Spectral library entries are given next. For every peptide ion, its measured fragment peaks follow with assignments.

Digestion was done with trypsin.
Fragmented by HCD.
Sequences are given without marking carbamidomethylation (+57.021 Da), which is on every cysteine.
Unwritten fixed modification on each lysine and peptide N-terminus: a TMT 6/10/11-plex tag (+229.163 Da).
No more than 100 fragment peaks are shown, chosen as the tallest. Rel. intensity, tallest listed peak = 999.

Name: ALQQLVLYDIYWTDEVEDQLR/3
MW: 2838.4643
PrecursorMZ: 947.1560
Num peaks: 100
110.070 73
111.043 47
120.080 81
133.085 64
136.075 496 imm. Y
141.054 80
155.069 216
158.091 61 y1-NH3
159.091 259 imm. W
169.132 41
173.080 44
175.118 228 y1
191.080 68
197.127 133
201.122 72 internal DI-CO
213.086 135
213.159 65 internal LV
214.154 45
217.080 53 internal TD
225.122 121
229.117 62 internal DI
230.169 291 whole tag
235.118 52
244.091 42 internal DQ
245.075 51 internal DE
249.158 99 internal LY-CO
271.677 134
277.153 45 internal LY
279.096 92 internal YD
280.190 89
285.143 46
288.201 67 y2
301.205 118 b1
312.154 124
322.153 46 y5-NH3 2+
335.706 341
338.205 116
343.252 51
344.143 43 internal DEV
346.122 52 internal TDE
350.148 43 internal YW
375.736 82
376.273 246
378.250 52
392.179 189 internal LYD
392.248 462
399.233 41 y3-NH3
414.289 124 b2
416.259 314 y3
425.271 76
433.295 67
441.781 280
460.789 56
479.785 43
489.356 84
498.321 44
505.314 74
531.284 150 y4
542.346 290 b3
546.378 46
604.382 47
605.377 77
642.408 75 a4
651.398 169
660.326 142 y5
670.404 999 b4
691.356 139
693.445 67
701.435 115
707.427 51
750.464 121
755.490 77 a5
759.394 164 y6
766.460 63 b5-NH3
783.486 879 b5
804.439 57
821.506 54
836.469 78
854.562 54 a6
870.425 56 y7-H2O
875.478 66
876.476 80
882.553 779 b6
888.434 240 y7
920.568 87
949.553 90
995.636 335 b7
1003.461 210 y8
1019.637 103
1055.611 198
1080.593 45
1086.496 44 y9-H2O
1104.508 406 y9
1158.699 74 b8
1273.571 44 y10-NH3
1273.726 387 b9
1290.586 350 y10
1386.812 45 b10
1453.650 209 y11
1682.768 41
Match confidence: confident, 99%

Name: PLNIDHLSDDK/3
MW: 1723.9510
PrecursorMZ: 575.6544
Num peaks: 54
110.070 999 imm. H
150.117 12
173.148 16
175.155 11
176.158 15
186.152 14
188.158 19
200.138 13
206.659 17
207.086 16
223.154 48 internal HL-CO
225.097 45 internal DH-CO
229.117 15 internal ID
229.166 14
230.169 280 whole tag
236.065 22
251.149 37 internal HL
253.092 50 internal DH
311.708 17
320.169 11
325.185 12
366.175 18 internal IDH
375.270 13
376.273 214 y1
412.309 43 a2
437.258 39
440.304 121 b2
446.264 44
451.256 20 b6-H2O 2+
460.261 144 b6 2+
472.253 20 y6 2+
491.299 162 y2
526.352 39 a3
553.343 18
554.346 359 b3
606.325 98 y3
639.434 59 a4
667.429 91 b4
675.346 24 b10 2+
684.455 36
692.352 15
693.356 410 y4
694.475 11
710.470 42
765.431 25 b5-NH3
781.452 27
782.455 837 b5
788.433 16 y5-H2O
806.439 157 y5
891.516 19 a6
901.502 20 b6-H2O
919.514 45 b6
943.497 17 y6
1058.525 15 y7
Match confidence: confident, 99%

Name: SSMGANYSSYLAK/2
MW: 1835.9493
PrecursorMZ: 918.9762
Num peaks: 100
110.070 49
120.080 32
123.834 15
136.075 144 imm. Y
156.122 15
158.135 20
171.111 31
173.149 59
175.155 36
176.159 62
186.152 51
188.159 89
229.165 40
230.169 999 whole tag
242.148 19
243.107 21 internal GAN
247.176 19
248.169 16
248.179 220
250.118 17
273.210 18
289.206 103 a1
301.205 29
313.242 26
317.200 184 b1
320.123 21
343.251 23
376.239 85 a2
376.273 462 y1
377.237 16
386.221 35 b2-H2O
404.232 251 b2
447.310 364 y2
464.269 18
470.719 24
507.277 113 a3
512.328 15
513.331 74
517.262 24 b3-H2O
535.271 187 b3
546.312 26
560.393 209 y3
564.296 18 a4
579.295 21
592.292 234 b4
602.311 42
635.334 131 a5
648.387 15
663.329 235 b5
674.864 16
680.355 25
701.379 15
723.454 160 y4
732.350 20
740.391 19
749.374 64 a6
777.370 429 b6
778.358 20
810.487 160 y5
820.473 17
879.508 27 y6-H2O
897.518 216 y6
900.963 21
903.970 31
909.968 84 precursor-H2O 2+
912.438 126 a7
940.432 221 b7
983.473 16
999.468 51 a8
1009.452 38 b8-H2O
1027.464 189 b8
1060.580 117 y7
1084.490 15
1086.502 64 a9
1096.486 141 b9-H2O
1114.494 214 b9
1157.596 21 y8-NH3
1174.621 101 y8
1231.556 34
1232.532 17
1242.523 15
1245.659 55 y9
1249.564 138 a10
1259.547 83 b10-H2O
1277.558 200 b10
1302.681 125 y10
1325.648 29
1362.648 34 a11
1372.628 21 b11-H2O
1390.641 171 b11
1433.718 52 y11
1461.677 86 b12
1478.707 19
1479.689 37
1520.747 81 y12
1607.790 71
1643.791 16
1661.801 47
1678.820 108
1679.818 242
Match confidence: confident, 99%

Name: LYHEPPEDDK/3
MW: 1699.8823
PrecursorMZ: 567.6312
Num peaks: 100
110.067 19
110.070 774 imm. H
110.074 18
112.086 18
116.070 27
136.075 40 imm. Y
155.080 18
158.091 20
161.037 22
167.080 17
167.117 36 internal PP-CO
173.148 31
175.118 72
175.155 16
176.158 32
181.096 38
185.090 15
187.143 19
188.158 36
195.111 46 internal PP
199.106 143 internal EP-CO
209.091 31 internal EP-H2O
213.031 16
227.101 133 internal EP
229.165 14
230.169 575 whole tag
233.094 31
249.097 22
273.133 19 internal YH-CO
284.122 24
296.068 64
298.138 25
301.127 29 internal YH
303.175 14
308.193 130
313.241 16
314.079 61
315.257 164 a1
320.034 45
322.190 113 b3 2+
324.153 33 internal EPP
330.267 16
342.126 52 internal PED
342.249 20
342.268 18
343.252 524 b1
343.270 19
345.194 21
346.149 27
372.713 14
374.212 60
375.077 14
375.270 14
376.273 430 y1
386.711 112 b4 2+
386.738 31
403.071 18
407.708 32 y5-H2O 2+
412.234 30
416.713 213 y5 2+
424.284 35
430.170 31 internal YHE
435.237 116 b5 2+
439.180 36 internal PPED
457.154 24 internal PEDD
462.324 22
465.239 206 y6 2+
475.342 16
477.318 16
478.320 162 a2
488.330 96
489.356 43
491.299 234 y2
501.284 15
505.309 53
506.314 999 b2
523.339 19
546.268 15
554.204 24 internal PPEDD
572.215 20
583.279 21
600.305 210
606.325 369 y3
615.377 245 a3
618.396 39
643.371 319 b3
675.293 24
675.418 73
717.356 56 y4-H2O
735.366 370 y4
744.419 94 a4
745.352 16
772.348 18
772.413 116 b4
772.471 53
773.347 20
818.527 27
831.418 22
832.418 438 y5
929.470 122 y6
Match confidence: confident, 99%

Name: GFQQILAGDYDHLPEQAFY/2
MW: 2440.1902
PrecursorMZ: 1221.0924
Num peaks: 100
110.070 999 imm. H
120.080 109 imm. F
136.075 86 imm. Y
159.747 27
172.106 32 internal QA-CO
182.080 22 y1
191.117 21
199.106 87 internal PE-CO
200.102 57 internal QA
223.154 49 internal HL-CO
225.097 90 internal DH-CO
227.101 230 internal PE
230.169 221 whole tag
236.065 37
240.096 42 internal EQ-H2O
244.091 26 internal AGD
244.128 47
251.149 35 internal HL
253.091 42 internal DH
258.107 38 internal EQ
259.195 21 a1
279.096 23 internal DY
281.662 21
287.190 79 b1
311.133 48
327.164 32
329.146 66 y2
329.236 37
340.184 21 internal LPE
345.690 42
347.169 48 internal QAF
355.159 401 internal PEQ
357.138 45
357.174 22 internal LAGD
376.273 54
398.201 40
402.232 61
406.263 77 a2
409.169 26
416.153 53 internal YDH
426.195 209 internal PEQA
434.257 111 b2
451.143 24 internal GDYD
451.283 28
458.774 24
493.294 24
510.231 21 y4-H2O
511.282 20
521.288 51
522.179 47
528.240 47 y4
534.320 64 a3
545.268 109
560.206 34
562.314 246 b3
573.262 60 internal PEQAF
579.340 59
588.200 37
631.242 53
634.370 24
635.263 26
659.237 45
662.377 132 a4
673.288 23
690.372 714 b4
701.284 35
744.324 52
754.337 48 y6
763.412 35
764.884 40
772.320 70
773.890 102
775.460 180 a5
786.428 25 b5-NH3
787.887 161 b12 2+
803.454 596 b5
830.429 33
844.426 34 b13 2+
844.930 44 b13 2+ 13C
857.408 29
885.401 39
888.541 51 a6
899.510 25 b6-NH3
916.537 466 b6
922.353 27
930.483 34
959.581 23 a7
987.574 292 b7
1007.480 110
1044.595 69 b8
1108.526 27
1136.523 33
1159.621 318 b9
1322.684 82 b10
1339.711 28
1420.684 48 b11-NH3
1437.709 617 b11
1530.770 21
1546.772 62 a12
1574.768 92 b12
Match confidence: confident, 99%